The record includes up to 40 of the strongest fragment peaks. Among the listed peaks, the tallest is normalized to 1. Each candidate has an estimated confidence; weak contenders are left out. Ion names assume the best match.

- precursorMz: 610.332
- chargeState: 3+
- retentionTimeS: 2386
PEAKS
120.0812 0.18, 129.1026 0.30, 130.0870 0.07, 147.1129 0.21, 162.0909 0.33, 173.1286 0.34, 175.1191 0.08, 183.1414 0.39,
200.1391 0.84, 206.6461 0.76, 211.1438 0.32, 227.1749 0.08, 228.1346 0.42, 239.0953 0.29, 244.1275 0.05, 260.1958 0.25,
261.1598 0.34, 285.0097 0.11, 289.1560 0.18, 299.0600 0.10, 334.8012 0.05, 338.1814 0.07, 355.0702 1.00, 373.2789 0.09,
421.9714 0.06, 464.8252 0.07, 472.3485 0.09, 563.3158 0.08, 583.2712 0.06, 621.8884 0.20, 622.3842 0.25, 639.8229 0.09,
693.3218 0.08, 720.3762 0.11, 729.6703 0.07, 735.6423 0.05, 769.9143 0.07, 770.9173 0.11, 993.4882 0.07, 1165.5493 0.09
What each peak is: 175.1191 = y(1)+; 200.1391 = a(2)+; 228.1346 = b(2)+; 338.1814 = y(2)+; 583.2712 = y(10)++; 639.8229 = y(11)++; 693.3218 = y(5)+; 993.4882 = y(8)+; 1165.5493 = y(10)+
Matches: {"NIIPILGDATKPEEYR": 0.90}
PTMs: none
Chemical formula: C82H133N21O26
Matched intensity: 21%
Backbone bonds with an ion: 7 of 15
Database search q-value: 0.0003
Neutral mass: 1827.974 Da
Order taken from the database: N1-I2, I3-I5, G7-D8, A9-K11, P12-E14

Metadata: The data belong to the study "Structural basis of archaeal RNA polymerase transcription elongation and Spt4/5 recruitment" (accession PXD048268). The origin of the sample is Pyrococcus furiosus. Conditions of this sample: strain: HisOnly; material: His-tag affinity eluate from cell lysate; genotype: plasmid expressing 6xHis-tag only; treatment: pulldown bait: His-tag only (control); time: 12 hours growth; medium: half-strength SME with yeast extract, peptone, pyruvate; setting: 95 °C, anaerobic. Peptides were generated by digestion with trypsin. MS/MS acquired on Q Exactive HF.